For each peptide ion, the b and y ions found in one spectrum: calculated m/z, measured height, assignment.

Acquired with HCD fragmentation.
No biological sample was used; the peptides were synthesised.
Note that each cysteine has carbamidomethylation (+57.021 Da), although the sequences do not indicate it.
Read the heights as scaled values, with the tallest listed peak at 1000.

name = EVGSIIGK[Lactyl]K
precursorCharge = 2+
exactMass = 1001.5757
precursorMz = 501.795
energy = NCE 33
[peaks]
147.113,"494" = y1
229.118,"136" = b2
259.171,"12" = y4^2
286.140,"29" = b3
315.713,"24" = y5^2
347.229,"230" = y2
373.172,"58" = b4
404.250,"1000" = y3
517.334,"944" = y4
630.419,"282" = y5
717.451,"109" = y6
774.472,"874" = y7
873.540,"27" = y8

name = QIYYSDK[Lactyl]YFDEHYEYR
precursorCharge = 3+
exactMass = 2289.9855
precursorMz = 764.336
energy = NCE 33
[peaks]
175.119,"418" = y1
242.150,"296" = b2
338.182,"689" = y2
384.177,"75" = y5^2
405.213,"87" = b3
448.698,"37" = y6^2
467.225,"366" = y3
567.261,"87" = b8^2
579.746,"147" = y8^2
630.288,"539" = y4
661.278,"183" = y9^2
761.336,"157" = y10^2
762.830,"46" = b11^2
767.347,"540" = y5
818.849,"182" = y11^2
862.365,"279" = y12^2
896.390,"442" = y6
943.897,"129" = y13^2
1011.417,"642" = y7
1025.429,"109" = y14^2
1158.485,"1000" = y8
1321.548,"604" = y9
1521.664,"91" = y10
1636.691,"90" = y11
1723.724,"121" = y12

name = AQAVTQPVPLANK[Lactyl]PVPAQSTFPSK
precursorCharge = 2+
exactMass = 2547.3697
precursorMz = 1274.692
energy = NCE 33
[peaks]
200.103,"328" = b2
271.140,"578" = b3
331.198,"327" = y3
370.208,"192" = b4
471.256,"103" = b5
478.266,"85" = y4
579.314,"100" = y5
666.346,"119" = y6
877.478,"174" = y16^2
962.494,"1000" = y9
1158.615,"561" = y11
1543.812,"201" = y14
1753.948,"478" = y16
1754.980,"225" = b17
1950.069,"138" = y18

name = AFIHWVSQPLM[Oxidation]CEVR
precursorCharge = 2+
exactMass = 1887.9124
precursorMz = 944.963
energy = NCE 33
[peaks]
175.119,"950" = y1
219.113,"610" = b2
274.187,"524" = y2
332.197,"769" = b3
469.256,"1000" = b4
655.335,"463" = b5
754.404,"447" = b6
808.373,"384" = b13^2

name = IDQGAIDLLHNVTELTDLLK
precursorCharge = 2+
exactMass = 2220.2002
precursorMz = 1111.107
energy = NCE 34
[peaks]
147.113,"564" = y1
229.118,"343" = b2
260.197,"518" = y2
357.177,"478" = b3
373.281,"393" = y3
485.235,"893" = b5
488.308,"195" = y4
589.356,"395" = y5
598.320,"193" = b6
713.346,"452" = b7
826.430,"464" = b8
932.530,"529" = y8
997.052,"346" = y18^2
1031.598,"321" = y9
1076.573,"277" = b10
1145.641,"366" = y10
1190.616,"296" = b11
1282.700,"1000" = y11
1289.685,"312" = b12
1395.784,"340" = y12
1508.868,"341" = y13
1519.775,"280" = b14
1623.895,"356" = y14
1848.934,"241" = b17